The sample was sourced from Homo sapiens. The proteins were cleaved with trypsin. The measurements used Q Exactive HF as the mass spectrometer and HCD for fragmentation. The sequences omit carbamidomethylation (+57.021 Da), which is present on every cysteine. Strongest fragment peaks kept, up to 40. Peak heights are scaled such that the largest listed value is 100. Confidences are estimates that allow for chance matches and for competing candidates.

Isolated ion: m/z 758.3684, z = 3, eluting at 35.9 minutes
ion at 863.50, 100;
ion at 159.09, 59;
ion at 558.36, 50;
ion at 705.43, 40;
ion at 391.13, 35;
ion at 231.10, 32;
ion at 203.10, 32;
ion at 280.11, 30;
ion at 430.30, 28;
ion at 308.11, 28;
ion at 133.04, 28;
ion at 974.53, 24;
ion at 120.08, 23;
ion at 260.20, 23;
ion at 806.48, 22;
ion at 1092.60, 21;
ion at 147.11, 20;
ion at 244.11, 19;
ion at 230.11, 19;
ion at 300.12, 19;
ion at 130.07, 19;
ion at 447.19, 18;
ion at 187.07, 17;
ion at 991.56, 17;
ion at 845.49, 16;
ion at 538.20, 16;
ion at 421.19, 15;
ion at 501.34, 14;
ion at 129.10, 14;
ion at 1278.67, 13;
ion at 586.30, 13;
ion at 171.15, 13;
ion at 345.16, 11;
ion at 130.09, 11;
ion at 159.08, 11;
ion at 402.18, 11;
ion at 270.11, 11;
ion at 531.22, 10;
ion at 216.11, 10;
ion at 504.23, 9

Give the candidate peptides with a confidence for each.
TECFITGWGETQGTFGAGLLK - high

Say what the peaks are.
imm(F) 120.08
y1-18 129.10
y1-17 130.09
imm(C(cam)) 133.04
y1 147.11
internal-TG 159.08
imm(W) 159.09
internal-GE 187.07
a2 203.10
internal-GW-28 216.11
internal-TQ 230.11
b2 231.10
internal-GW 244.11
y2 260.20
internal-CF-28 280.11
internal-CF 308.11
internal-TGW 345.16
b3 391.13
internal-TGWG 402.18
internal-CFI 421.19
y4 430.30
y5 501.34
b4 538.20
y6 558.36
y7 705.43
y8 806.48
y9-18 845.49
y9 863.50
y10-17 974.53
y10 991.56
y11 1092.60
y13 1278.67

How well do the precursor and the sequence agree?
Taking 758.3684 as the calculated m/z, the error equals 0.0 ppm.